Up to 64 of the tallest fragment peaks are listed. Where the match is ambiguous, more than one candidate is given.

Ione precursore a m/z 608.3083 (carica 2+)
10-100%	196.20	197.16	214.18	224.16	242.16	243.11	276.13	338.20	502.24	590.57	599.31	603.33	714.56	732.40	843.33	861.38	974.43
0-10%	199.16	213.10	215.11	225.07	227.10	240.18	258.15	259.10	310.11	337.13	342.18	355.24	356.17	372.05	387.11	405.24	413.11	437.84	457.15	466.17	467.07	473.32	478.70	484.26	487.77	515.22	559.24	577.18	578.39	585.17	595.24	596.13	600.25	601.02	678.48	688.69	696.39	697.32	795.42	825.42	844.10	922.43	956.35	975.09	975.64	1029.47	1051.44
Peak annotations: 276.13 y2, 405.24 y3, 502.24 y4, 603.33 y5, 732.40 y6, 861.38 y7, 974.43 y8, 487.77 y8++, 242.16 b2, 355.24 b3, 258.15 y2-H2O, 387.11 y3-H2O, 843.33 y7-H2O, 224.16 b2-H2O, 338.20 b3-NH3, 595.24 b5-H2O, 696.39 b6-H2O, 922.43 b8-H2O, 1051.44 b9-H2O, 214.18 a2, 599.31 precursor-H2O++
Likeliest peptide: QLLEETPEEK
Confidence: 99%
Runners-up: none found
Formula: C52H86N12O21; Error: -0.8 ppm; Share of listed intensity explained: 71%; Protein's organism: Mus musculus; Measured neutral mass: 1214.602 Da; Specificity: one end was not made by the enzyme; Order not shown by the fragments: Q1-L2, E9-K10

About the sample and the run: The specimen is from Mus musculus. Sample conditions: material: oncogene-expressing (E1A, HRas G12V) mouse embryonic fibroblasts; genotype: Rnf144b knockdown (shRNA); medium: DMEM with 10% FBS. Enzyme: trypsin. The spectra come from Orbitrap Eclipse, and fragmentation was by HCD. Fragment m/z values are accurate only to about 0.5.